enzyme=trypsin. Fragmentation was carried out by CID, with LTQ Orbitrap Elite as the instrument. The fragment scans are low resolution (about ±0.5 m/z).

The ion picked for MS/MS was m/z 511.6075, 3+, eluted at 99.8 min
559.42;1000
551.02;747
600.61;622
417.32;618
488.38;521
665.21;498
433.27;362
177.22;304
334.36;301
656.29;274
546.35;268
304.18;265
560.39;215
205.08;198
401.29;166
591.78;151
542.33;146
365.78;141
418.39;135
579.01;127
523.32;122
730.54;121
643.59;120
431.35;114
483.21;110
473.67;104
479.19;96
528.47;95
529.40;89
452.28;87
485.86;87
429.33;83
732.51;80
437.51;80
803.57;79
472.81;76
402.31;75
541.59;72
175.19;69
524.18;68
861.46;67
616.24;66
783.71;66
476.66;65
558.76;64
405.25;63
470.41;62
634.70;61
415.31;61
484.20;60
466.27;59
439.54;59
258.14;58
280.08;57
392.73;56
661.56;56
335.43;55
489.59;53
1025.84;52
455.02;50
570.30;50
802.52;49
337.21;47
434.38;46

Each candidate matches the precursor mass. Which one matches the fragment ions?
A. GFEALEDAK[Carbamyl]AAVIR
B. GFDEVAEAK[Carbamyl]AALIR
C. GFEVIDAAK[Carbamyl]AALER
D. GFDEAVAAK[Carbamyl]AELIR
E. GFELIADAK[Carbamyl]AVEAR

C, i.e. GFEVIDAAK[Carbamyl]AALER. The counts of b and y ions that match are 7 for A, 6 for B, 21 for C, 6 for D and 6 for E.

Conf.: very likely
Matched peaks:
- y_1+, 175.19
- a_2+, 177.22
- b_2+, 205.08
- y_2+, 304.18
- b_3+, 334.36
- y_6++, 365.78
- y_7++, 401.29
- a_4+, 405.25
- b_4-H2O+, 415.31
- y_3+, 417.32
- y_3+ 13C, 418.39
- b_4+, 433.27
- b_4+ 13C, 434.38
- y_4-H2O+, 470.41
- y_4+, 488.38
- b_10++, 523.32
- b_5+, 546.35
- y_10++, 551.02
- b_11++, 558.76
- y_5+, 559.42
- y_5+ 13C, 560.39
- y_11++, 600.61
- y_12++, 665.21
- y_6+, 730.54
- b_7+, 732.51
- b_8+, 803.57